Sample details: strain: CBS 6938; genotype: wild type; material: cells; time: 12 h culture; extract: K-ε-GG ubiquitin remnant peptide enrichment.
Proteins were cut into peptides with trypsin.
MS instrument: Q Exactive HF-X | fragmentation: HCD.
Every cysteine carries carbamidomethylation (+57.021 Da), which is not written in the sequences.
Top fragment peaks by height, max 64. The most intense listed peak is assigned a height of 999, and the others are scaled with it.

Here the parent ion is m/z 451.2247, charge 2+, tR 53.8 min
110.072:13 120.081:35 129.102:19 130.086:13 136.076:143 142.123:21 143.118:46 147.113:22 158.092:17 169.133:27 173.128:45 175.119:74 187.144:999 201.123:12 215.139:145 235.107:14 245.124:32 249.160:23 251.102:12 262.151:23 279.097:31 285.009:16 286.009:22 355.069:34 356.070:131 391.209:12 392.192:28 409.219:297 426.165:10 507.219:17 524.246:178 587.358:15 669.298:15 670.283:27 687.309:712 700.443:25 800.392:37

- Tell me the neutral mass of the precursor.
  Mass (neutral) 900.435 Da, computed as (m/z − 1.00728) × 2.

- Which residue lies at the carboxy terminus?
  R, arginine.

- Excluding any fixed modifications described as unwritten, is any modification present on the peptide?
  The answer is no.

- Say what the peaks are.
  120.08: imm. F, 136.08: imm. Y, 158.09: y1-NH3, 175.12: y1, 187.14: a2, 215.14: b2, 235.11: internal FS, 245.12: y2-NH3, 251.10: internal YD-CO, 262.15: y2, 279.10: internal YD, 391.21: y3-H2O, 392.19: y3-NH3, 409.22: y3, 426.17: internal YDF, 507.22: y4-NH3, 524.25: y4, 669.30: y5-H2O, 670.28: y5-NH3, 687.31: y5, 800.39: y6

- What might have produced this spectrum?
  TLYDFSR
Certainty: 0.99

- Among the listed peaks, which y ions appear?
  y1, y2, y3, y4, y5 and y6.

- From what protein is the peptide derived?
  Predicted membrane protein (A0A0F7SMB0), residues 96 to 102.

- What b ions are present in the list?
  b2.

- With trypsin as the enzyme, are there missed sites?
  No site was missed.